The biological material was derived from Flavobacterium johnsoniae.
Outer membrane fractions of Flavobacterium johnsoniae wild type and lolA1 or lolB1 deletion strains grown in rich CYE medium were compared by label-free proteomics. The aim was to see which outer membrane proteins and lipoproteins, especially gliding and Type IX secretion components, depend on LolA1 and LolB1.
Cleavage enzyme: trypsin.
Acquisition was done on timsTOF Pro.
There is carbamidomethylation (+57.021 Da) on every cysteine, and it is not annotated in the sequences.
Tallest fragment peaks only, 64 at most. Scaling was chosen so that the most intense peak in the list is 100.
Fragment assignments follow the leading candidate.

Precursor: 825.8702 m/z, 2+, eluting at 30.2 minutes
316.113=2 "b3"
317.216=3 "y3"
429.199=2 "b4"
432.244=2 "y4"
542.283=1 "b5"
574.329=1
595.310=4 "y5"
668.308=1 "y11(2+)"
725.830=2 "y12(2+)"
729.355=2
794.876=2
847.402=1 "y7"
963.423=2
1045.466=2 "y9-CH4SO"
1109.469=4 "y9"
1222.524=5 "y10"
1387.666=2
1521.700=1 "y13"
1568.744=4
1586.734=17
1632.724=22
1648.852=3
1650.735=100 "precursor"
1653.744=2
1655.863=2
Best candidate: EADLLM(ox)DHDYDGIK 99%
PTMs: oxidation on M6
Precursor error: +0.9 ppm
Explained intensity: 69%
Cleavages seen: 9 of 13
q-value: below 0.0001
Measured neutral mass: 1649.726 Da
Stretches of unproven order: M6-D7, H8-D9, G12-K14